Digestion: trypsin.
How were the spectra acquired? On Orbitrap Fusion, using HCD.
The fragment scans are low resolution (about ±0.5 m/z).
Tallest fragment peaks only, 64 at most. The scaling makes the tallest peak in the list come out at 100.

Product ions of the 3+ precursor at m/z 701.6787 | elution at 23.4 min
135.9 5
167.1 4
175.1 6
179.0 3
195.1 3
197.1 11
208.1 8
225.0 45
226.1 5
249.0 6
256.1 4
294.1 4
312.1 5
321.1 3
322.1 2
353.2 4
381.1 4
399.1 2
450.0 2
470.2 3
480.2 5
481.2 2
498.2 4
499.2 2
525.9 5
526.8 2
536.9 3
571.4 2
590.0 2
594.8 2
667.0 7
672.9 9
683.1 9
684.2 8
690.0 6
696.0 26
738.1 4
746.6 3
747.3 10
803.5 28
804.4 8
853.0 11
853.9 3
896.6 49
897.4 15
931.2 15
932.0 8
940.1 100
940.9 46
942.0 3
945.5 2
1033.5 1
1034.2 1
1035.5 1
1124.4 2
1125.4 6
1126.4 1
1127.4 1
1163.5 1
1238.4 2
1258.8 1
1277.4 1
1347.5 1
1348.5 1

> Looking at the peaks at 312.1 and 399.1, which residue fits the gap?
The interval measures 87.0 and matches serine (S), residue mass 87.0.

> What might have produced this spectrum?
#1 SHSSVIQANESEEVRQFR 99%

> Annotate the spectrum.
175.1 (y1); 197.1 (a2); 208.1 (b2-NH3); 225.0 (b2); 294.1 (b3-H2O); 312.1 (b3); 353.2 (y5++); 381.1 (b4-H2O); 399.1 (b4); 480.2 (b5-H2O); 481.2 (b5-H2O isotope); 498.2 (b5); 525.9 (y8++); 672.9 (y17+++); 683.1 (y11++); 696.0 (p-H2O+++); 747.3 (y12++); 803.5 (y13++); 853.0 (y14++); 896.6 (y15++); 931.2 (y16-H2O++); 940.1 (y16++); 945.5 (y7-H2O)